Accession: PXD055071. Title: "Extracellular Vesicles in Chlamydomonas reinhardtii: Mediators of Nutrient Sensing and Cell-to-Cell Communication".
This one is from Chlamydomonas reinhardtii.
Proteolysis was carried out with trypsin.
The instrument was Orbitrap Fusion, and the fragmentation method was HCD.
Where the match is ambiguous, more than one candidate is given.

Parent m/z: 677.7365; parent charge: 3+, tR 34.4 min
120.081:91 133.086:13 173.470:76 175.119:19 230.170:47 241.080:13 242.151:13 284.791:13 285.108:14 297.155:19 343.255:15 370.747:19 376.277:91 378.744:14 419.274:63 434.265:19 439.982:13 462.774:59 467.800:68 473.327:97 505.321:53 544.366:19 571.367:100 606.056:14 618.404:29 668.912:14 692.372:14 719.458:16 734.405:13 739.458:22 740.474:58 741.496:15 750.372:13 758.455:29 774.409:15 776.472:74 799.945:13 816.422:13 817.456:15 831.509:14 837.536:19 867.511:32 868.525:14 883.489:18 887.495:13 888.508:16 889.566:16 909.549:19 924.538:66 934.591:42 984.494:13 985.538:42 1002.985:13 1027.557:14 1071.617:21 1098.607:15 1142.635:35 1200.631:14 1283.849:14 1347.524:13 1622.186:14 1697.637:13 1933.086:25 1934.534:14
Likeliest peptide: [TMT6plex]-DLLPAQGFALGTLEK[TMT6plex]
Est. probability: 99%
Other possibilities: none
Mods: a TMT 6/10/11-plex tag on the N-terminus and a TMT 6/10/11-plex tag on K15
Molecular formula: C88[13C]8H157N19[15N]2O26
Bonds covered: 11 of 14
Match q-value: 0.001
Source protein: WW domain-containing protein (CHLRE_01g009300v5, A0A2K3E5C9)
Measured neutral mass: 2030.188 Da
Stretches of unproven order: D1-L3, P4-A5
Explained peaks:
| m/z | ion |
|---|---|
| 571.367 | b3+ |
| 376.277 | y1+ |
| 120.081 | F immonium |
| 776.472 | y5+ |
| 924.538 | b7+ |
| 505.321 | y2+ |
| 230.170 | whole tag |
| 1142.635 | b9+ |
| 867.511 | b6+ |
| 618.404 | y3+ |
| 758.455 | y5-H2O+ |
| 739.458 | b5+ |
| 1071.617 | b8+ |
| 297.155 | int PAQ |
| 719.458 | y4+ |
| 889.566 | y6+ |
| 242.151 | int ALG |